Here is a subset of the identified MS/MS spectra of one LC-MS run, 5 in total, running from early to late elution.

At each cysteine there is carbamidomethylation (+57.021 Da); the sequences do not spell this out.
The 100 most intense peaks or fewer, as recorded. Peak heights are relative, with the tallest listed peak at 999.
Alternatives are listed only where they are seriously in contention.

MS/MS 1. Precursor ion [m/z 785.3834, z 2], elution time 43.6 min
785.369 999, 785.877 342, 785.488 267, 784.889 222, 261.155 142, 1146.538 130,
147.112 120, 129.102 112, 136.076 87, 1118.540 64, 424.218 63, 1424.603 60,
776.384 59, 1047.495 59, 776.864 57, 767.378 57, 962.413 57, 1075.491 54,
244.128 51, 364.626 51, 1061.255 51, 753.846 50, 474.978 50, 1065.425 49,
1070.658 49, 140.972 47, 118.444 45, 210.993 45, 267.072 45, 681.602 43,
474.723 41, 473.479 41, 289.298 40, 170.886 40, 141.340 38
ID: TRPEGEEYLAYNK, probability 0.90
Theoretical neutral mass: 1568.7471 Da | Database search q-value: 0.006
Ion assignments:
147.112,y1 +K
261.155,y2 +N
424.218,y3 +Y
962.413,b8
1146.538,b10 +LA
129.102,y1-18
244.128,y2-17
1118.540,a10
776.864,precursor-17^2
136.076,imm Y

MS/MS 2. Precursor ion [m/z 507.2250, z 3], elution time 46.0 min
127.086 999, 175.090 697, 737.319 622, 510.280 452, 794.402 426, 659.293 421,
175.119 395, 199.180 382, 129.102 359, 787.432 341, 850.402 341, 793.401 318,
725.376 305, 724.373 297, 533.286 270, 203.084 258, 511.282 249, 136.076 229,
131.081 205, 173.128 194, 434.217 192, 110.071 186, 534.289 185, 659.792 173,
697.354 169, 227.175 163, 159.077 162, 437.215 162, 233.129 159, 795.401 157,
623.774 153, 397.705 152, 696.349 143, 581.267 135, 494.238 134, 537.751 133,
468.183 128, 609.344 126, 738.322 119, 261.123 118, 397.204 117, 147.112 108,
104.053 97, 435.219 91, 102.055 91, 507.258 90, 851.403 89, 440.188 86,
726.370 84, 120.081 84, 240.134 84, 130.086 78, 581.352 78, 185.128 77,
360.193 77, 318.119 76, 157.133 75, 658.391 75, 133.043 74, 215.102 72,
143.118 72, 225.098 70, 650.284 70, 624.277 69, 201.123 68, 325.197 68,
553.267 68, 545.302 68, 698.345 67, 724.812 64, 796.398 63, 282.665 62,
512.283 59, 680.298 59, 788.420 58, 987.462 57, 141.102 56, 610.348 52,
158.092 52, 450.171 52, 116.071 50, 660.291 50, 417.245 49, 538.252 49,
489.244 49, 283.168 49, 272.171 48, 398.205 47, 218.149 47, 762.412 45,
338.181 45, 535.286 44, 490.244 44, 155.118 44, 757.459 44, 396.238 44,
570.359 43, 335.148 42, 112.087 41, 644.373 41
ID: AMAGDSHLGGADFDR, probability 0.99
Theoretical neutral mass: 1518.6521 Da | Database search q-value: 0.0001
Ion assignments:
175.119,y1 +R
437.215,y3 +FD
680.298,y6 +GAD
737.319,y7 +G
850.402,y8 +L
987.462,y9 +H
494.238,y9^2
537.751,y10^2 +S
623.774,y12^2 +GD
659.293,y13^2 +A
724.812,y14^2 +M
203.084,b2 +AM
158.092,y1-17
650.284,y13-18^2
440.188,b10-18^2
175.090,a2
338.181,int. SHL
104.053,imm M
110.071,imm H
112.087,imm R-17
120.081,imm F
538.252,y10^2 13C
624.277,y12^2 13C
659.792,y13^2 13C
660.291,y13^2 13C2
738.322,y7 13C
851.403,y8 13C
Probably co-isolated: RPAANVDPYVVCR, charge 3, m/z 506.26; its peaks: b3 325.197, y2 335.148, y3 434.217, b5 510.280, y4 533.286, b6 609.344, y5 696.349, b7 724.373, y6 793.401

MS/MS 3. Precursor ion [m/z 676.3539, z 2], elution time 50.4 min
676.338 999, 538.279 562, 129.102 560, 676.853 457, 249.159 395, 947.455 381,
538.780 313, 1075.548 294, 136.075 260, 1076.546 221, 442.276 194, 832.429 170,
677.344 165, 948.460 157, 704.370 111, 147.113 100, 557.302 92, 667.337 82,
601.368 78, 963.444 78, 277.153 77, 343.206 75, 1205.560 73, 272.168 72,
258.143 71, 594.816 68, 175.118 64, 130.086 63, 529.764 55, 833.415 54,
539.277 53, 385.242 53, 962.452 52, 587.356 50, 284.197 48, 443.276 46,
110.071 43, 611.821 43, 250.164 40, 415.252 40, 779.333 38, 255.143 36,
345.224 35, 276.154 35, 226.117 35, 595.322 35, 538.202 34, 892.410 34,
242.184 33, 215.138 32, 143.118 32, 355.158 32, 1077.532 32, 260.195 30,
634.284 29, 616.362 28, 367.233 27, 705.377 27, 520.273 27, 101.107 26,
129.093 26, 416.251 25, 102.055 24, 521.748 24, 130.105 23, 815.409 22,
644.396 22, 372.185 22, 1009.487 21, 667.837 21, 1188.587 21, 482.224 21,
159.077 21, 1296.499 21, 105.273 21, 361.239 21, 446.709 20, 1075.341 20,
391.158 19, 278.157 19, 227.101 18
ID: YIKDQFDVAPR, probability 0.99
Theoretical neutral mass: 1350.6932 Da | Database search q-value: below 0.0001
Ion assignments:
175.118,y1 +R
272.168,y2 +P
343.206,y3 +A
442.276,y4 +V
557.302,y5 +D
704.370,y6 +F
832.429,y7 +Q
947.455,y8 +D
1075.548,y9 +K
538.279,y9^2
594.816,y10^2 +I
277.153,b2 +YI
520.273,b4 +KD
1009.487,b8
255.143,y2-17
815.409,y7-17
529.764,y9-17^2
892.410,b7-18
446.709,b7-18^2
249.159,a2
667.337,precursor-18^2
242.184,int. IK
372.185,int. KDQ
391.158,int. DQF
101.107,imm K
136.075,imm Y
250.164,a2 13C
278.157,b2 13C
443.276,y4 13C
538.780,y9^2 13C
595.322,y10^2 13C
667.837,precursor-18^2 13C
705.377,y6 13C
948.460,y8 13C
1076.546,y9 13C

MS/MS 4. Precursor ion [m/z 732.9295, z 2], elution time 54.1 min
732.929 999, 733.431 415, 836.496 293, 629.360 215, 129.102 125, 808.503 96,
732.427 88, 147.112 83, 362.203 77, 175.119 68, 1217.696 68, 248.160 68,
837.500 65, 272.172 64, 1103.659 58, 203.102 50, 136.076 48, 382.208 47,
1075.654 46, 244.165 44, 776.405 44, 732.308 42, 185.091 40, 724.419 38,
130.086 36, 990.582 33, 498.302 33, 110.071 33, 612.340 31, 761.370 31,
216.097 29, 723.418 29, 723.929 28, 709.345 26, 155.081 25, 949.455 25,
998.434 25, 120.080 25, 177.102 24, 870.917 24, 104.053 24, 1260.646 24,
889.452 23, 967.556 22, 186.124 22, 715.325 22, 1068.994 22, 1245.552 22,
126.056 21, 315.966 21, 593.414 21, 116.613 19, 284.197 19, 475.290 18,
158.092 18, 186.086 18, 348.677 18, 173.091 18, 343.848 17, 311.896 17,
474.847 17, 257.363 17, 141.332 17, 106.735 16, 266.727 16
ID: IVREPGAIPGINTK, probability 0.99
Theoretical neutral mass: 1463.8460 Da | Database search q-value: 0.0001
Ion assignments:
147.112,y1 +K
248.160,y2 +T
362.203,y3 +N
475.290,y4 +I
629.360,y6 +PG
967.556,y10
498.302,b4
723.418,b7 +PGA
836.496,b8 +I
990.582,b10 +PG
1103.659,b11 +I
1217.696,b12 +N
129.102,y1-18
130.086,y1-17
612.340,y6-17
808.503,a8
1075.654,a11
723.929,precursor-18^2
724.419,precursor-17^2
732.929,precursor^2
155.081,int. PG
216.097,int. NT
382.208,int. PGIN
733.431,precursor^2 13C
837.500,b8 13C

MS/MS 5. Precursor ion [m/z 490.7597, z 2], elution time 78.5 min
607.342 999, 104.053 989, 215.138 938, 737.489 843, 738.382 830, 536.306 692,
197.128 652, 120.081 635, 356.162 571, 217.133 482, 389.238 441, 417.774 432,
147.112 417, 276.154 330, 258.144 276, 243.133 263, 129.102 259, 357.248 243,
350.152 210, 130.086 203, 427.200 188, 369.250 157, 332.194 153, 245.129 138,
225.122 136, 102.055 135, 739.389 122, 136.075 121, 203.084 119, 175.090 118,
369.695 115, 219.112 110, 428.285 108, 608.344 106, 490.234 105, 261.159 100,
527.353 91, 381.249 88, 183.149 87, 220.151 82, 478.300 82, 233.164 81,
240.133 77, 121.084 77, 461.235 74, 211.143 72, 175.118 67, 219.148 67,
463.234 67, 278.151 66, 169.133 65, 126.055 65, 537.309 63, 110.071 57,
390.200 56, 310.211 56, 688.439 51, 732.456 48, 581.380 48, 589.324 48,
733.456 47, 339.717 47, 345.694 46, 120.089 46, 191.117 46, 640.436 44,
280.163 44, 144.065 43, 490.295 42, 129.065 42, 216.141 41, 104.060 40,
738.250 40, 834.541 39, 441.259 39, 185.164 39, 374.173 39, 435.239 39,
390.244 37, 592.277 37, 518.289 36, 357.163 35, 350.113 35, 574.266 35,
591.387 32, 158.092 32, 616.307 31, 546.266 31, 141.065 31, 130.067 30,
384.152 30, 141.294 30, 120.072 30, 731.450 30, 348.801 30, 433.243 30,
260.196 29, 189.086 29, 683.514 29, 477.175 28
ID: ELMAFLEK, probability 0.99
Theoretical neutral mass: 979.5049 Da | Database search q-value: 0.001
Ion assignments:
147.112,y1 +K
276.154,y2 +E
389.238,y3 +L
536.306,y4 +F
607.342,y5 +A
738.382,y6 +M
369.695,y6^2
243.133,b2 +EL
374.173,b3 +M
592.277,b5 +AF
129.102,y1-18
130.086,y1-17
258.144,y2-18
225.122,b2-18
356.162,b3-18
427.200,b4-18
574.266,b5-18
102.055,a1
215.138,a2
175.090,int. MA-28
191.117,int. AF-28
203.084,int. MA
219.112,int. AF
233.164,int. FL-28
261.159,int. FL
332.194,int. AFL
350.152,int. MAF
390.200,int. FLE
461.235,int. AFLE
463.234,int. LMAF
104.053,imm M
120.081,imm F
121.084,imm F 13C
216.141,a2 13C
357.163,b3-18 13C
390.244,y3 13C
537.309,y4 13C
608.344,y5 13C
739.389,y6 13C
Probably co-isolated: FPPIVAPIK, charge 2, m/z 491.31; its peaks: b2 245.129, y2 260.196, y3 357.248, y4 428.285, y5 527.353, y6 640.436, y7 737.489, y8 834.541

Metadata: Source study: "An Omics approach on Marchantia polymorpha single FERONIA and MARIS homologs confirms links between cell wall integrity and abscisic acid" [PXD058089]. The origin of the sample is Marchantia polymorpha. The digest was prepared with trypsin. The fragmentation method was HCD, and the measurements were made on Q Exactive Plus.